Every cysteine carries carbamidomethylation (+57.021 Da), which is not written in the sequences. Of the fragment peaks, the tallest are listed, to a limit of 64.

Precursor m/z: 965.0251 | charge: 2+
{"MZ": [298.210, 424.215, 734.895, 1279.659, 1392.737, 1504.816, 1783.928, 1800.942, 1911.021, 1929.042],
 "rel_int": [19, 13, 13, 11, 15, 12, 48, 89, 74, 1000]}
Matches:
1. LIAYPIAVEALSLIYNK, carrying a potassium ion in place of a proton (+37.956 Da) at an undetermined site - weak, 40%
2. another sequence or form - weak, 60%
Peak assignments:
- 424.215: y(3)
- 734.895: y(13)(2+)
- 298.210: b(3)
- 1279.659: b(12)
- 1392.737: b(13)
- 1929.042: precursor

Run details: Derived from Mus musculus. Experimental condition: material: sperm from caudal epididymis; time: 8 weeks old; multiplexed genotypes: Tmem232 knockout and wild type. The proteins were cleaved with trypsin. Spectra from timsTOF Pro. Note that fragments of known charge are reported as if singly charged.